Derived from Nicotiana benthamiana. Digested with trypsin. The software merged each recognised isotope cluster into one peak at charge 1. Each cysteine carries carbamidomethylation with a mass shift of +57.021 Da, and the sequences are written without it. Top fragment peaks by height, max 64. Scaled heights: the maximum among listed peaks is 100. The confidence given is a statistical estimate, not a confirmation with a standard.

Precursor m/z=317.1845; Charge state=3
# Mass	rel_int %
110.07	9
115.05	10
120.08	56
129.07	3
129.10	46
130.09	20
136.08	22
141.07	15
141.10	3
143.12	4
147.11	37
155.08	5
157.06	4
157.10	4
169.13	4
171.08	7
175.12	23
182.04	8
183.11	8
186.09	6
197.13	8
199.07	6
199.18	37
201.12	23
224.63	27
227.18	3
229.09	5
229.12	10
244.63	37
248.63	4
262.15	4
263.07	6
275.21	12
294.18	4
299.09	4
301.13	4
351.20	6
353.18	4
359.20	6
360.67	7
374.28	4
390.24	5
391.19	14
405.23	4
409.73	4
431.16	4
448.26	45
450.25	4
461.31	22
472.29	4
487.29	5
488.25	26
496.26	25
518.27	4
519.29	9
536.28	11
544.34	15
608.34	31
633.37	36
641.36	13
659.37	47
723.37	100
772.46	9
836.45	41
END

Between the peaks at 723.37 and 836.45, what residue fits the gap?
The match is leucine or isoleucine (L/I): gap 113.08, residue mass 113.08.

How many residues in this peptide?
8 amino acid residues.

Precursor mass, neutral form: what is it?
From (m/z − 1.00728) × 3 we get 948.532 Da.

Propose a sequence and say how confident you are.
{"LIDM(+15.99)SVKK": "very high"}

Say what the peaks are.
y1	147.11
y2	275.21
y3	374.28
y4	461.31
y5	608.34
y6	723.37
y7	836.45
b2	227.18
y1-H2O	129.10
y1-NH3	130.09
y5-CH4SO	544.34
y6-CH4SO	659.37
y6-H2O^2	353.18
y7-CH4SO	772.46
y7-H2O^2	409.73
a2	199.18

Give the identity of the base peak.
At m/z 723.37: y6, corresponding to the last 6 residues (DMSVKK), charge 1+.

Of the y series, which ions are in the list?
y1, y2, y3, y4, y5, y6 and y7.

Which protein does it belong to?
ATP synthase delta chain, chloroplastic (ATPD, P32980, Nicotiana tabacum), residues 223 to 230; number of other genes with the same peptide: 1.